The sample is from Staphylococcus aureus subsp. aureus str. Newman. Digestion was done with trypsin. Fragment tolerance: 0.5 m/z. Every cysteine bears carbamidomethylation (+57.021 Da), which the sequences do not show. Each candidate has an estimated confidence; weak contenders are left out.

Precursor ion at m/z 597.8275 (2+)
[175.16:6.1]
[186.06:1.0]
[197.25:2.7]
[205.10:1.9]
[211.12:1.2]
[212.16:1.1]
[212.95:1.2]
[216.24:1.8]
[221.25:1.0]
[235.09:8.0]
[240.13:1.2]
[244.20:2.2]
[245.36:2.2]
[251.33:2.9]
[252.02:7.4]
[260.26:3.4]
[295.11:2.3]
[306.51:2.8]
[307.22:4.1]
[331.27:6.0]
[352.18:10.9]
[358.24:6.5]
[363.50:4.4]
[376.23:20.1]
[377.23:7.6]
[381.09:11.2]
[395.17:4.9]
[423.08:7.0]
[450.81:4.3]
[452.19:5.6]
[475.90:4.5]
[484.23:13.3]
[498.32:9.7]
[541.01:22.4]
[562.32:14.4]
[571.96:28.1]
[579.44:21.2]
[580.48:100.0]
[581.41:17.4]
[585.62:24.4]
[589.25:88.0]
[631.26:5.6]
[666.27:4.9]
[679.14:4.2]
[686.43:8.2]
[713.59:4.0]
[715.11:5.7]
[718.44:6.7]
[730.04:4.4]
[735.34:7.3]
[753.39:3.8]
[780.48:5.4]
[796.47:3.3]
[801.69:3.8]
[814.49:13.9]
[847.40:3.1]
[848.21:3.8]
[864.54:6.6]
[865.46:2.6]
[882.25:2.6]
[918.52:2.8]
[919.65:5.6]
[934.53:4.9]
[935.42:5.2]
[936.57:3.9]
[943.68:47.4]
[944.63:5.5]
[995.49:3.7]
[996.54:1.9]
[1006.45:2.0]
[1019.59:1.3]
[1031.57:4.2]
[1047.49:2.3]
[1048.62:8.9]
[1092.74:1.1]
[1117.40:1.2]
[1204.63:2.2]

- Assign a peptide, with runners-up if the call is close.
  * NHEQIIEAIK, probability 99%

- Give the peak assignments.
  b2-NH3: 235.09
b2: 252.02
y2: 260.26
y3: 331.27
b3: 381.09
y9^2: 541.01
parent-H2O^2: 589.25
y6: 686.43
b6-NH3: 718.44
b6: 735.34
y7-H2O: 796.47
y7: 814.49
b7-NH3: 847.40
b7: 864.54
b7 iso1: 865.46
b8-NH3: 918.52
b8: 935.42
b8 iso1: 936.57
y8: 943.68
y8 iso1: 944.63
b9-NH3: 1031.57
b9: 1048.62

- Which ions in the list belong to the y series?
  y2, y3, y6, y7, y8 and y9.

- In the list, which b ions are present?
  b2, b3, b6, b7, b8 and b9.

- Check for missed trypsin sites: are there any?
  None.

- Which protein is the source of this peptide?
  Large ribosomal subunit protein bL12 (rplL, A6QEJ2), residues 3 to 12.